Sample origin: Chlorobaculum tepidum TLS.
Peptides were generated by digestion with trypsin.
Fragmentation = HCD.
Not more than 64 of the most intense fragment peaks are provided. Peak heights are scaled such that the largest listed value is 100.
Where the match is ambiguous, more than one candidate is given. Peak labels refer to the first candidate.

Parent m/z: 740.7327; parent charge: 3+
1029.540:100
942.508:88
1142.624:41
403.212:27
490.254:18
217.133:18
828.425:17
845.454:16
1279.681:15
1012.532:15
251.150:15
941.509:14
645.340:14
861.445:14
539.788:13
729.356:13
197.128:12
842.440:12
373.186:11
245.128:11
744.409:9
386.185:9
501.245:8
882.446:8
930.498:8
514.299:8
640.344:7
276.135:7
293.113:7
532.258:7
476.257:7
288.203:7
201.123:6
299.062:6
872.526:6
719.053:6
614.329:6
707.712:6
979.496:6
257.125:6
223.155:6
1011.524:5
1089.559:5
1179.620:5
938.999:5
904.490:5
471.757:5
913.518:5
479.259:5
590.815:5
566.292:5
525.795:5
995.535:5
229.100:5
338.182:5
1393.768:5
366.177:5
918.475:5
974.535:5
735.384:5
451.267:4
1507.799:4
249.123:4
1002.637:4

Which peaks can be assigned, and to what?
403.212 y3+
532.258 y4+
645.340 y5+
744.409 y6+
845.454 y7+
942.508 y8+
471.757 y8++
1029.540 y9+
1142.624 y10+
1279.681 y11+
640.344 y11++
1507.799 y13+
938.999 y16++
1012.532 y17++
707.712 y18+++
197.128 b2+
828.425 b7+
941.509 b8+
539.788 b9++
386.185 y3-NH3+
1011.524 y9-H2O+
913.518 a8+
201.123 int. IS
217.133 int. PF-CO
223.155 int. LH-CO
229.100 int. PM
245.128 int. PF
251.150 int. LH
257.125 int. QQ
276.135 int. FQ
338.182 int. HIS
366.177 int. DLH
373.186 int. PFQ
451.267 int. LHIS
479.259 int. LDLH
501.245 int. PFQQ
614.329 int. PFQQL
729.356 int. PFQQLD

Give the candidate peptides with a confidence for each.
VPFQQLDLHISPTVLEPMR, confident